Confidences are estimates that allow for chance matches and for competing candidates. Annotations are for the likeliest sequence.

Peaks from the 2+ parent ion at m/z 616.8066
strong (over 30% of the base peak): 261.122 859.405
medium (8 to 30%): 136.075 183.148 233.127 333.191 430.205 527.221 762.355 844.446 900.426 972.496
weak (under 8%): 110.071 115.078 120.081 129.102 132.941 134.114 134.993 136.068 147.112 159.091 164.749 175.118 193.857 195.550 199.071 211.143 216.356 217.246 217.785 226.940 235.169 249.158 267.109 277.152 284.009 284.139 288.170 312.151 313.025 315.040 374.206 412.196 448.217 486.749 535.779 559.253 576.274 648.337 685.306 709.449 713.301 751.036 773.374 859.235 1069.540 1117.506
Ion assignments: 147.112: y1 | 333.191: y2 | 448.217: y3 | 576.274: y4 | 762.355: y5 | 859.405: y6 | 430.205: y6^2+ | 972.496: y7 | 486.749: y7^2+ | 1069.540: y8 | 261.122: b2 | 374.206: b3 | 900.426: b7 | 129.102: y1-18 | 559.253: y4-17 | 233.127: a2 | 183.148: internal-PI-28 | 211.143: internal-PI | 284.139: internal-PW | 412.196: internal-PWQ | 527.221: internal-PWQD | 713.301: internal-PWQDW | 136.075: imm Y | 159.091: imm W
Match: YPIPWQDWK [99%]
Mods: none
Formula: C62H81N13O14
Calculated monoisotopic mass: 1231.6026 Da
Precursor error: -3.2 ppm
Share of listed intensity explained: 83%
Bonds covered: 8 of 8
Source protein: Lactosylceramide 4-alpha-galactosyltransferase (A4GALT, Q9NPC4)
Residues: 285-293
Observed mass: 1231.599 Da
Order not fixed by the main ion series: none

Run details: The sample analysed here came from Homo sapiens. Peptides were fragmented with HCD.